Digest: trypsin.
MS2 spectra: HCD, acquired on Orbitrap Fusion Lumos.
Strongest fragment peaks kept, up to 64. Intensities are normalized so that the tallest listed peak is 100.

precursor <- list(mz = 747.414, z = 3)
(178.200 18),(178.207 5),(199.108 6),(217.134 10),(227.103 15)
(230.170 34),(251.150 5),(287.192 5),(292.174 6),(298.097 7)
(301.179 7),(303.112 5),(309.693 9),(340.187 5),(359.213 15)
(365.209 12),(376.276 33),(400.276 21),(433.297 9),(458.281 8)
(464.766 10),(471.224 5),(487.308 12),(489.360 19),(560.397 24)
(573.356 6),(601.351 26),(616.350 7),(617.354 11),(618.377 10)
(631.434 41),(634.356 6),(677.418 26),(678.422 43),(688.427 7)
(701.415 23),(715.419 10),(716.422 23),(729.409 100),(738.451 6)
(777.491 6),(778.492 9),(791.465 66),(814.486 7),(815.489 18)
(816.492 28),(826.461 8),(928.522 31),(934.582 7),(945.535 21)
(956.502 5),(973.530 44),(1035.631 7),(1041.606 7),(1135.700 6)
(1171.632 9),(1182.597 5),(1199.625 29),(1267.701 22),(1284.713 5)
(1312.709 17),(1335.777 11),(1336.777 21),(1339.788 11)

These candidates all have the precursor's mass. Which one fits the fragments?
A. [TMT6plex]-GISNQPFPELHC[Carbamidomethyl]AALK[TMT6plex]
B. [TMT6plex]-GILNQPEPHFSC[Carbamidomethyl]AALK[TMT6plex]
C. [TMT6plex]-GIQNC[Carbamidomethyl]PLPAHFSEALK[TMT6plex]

Choose A, [TMT6plex]-GISNQPFPELHC[Carbamidomethyl]AALK[TMT6plex]. Totals of matched b and y ions: 19 for A, 7 for B and 5 for C.

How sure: very strong, 99%
Fragment ions:
int(PE-CO)	199.108
int(PE)	227.103
cleaved tag	230.170
int(LH)	251.150
b1+	287.192
int(HC[Carbamidomethyl])	298.097
int(C[Carbamidomethyl]AA)	303.112
int(PEL)	340.187
y1+	376.276
b2+	400.276
y6++	464.766
int(PFPE)	471.224
b3+	487.308
y2+	489.360
y3+	560.397
a4+	573.356
b4+	601.351
y4+	631.434
y9++	634.356
a5+	701.415
b5+	729.409
y5+	791.465
b6+	826.461
y6+	928.522
a7+	945.535
b7-NH3+	956.502
b7+	973.530
y7+	1041.606
a9+	1171.632
b9-NH3+	1182.597
b9+	1199.625
y9+	1267.701
a10+	1284.713
b10+	1312.709
Probably mixed in: [TMT6plex]-EVTGVVPFGK[TMT6plex] [z=2] - y2+ 433.297, b2+ 458.281, b4+ 616.350, y4+ 677.418, b5+ 715.419, b6+ 814.486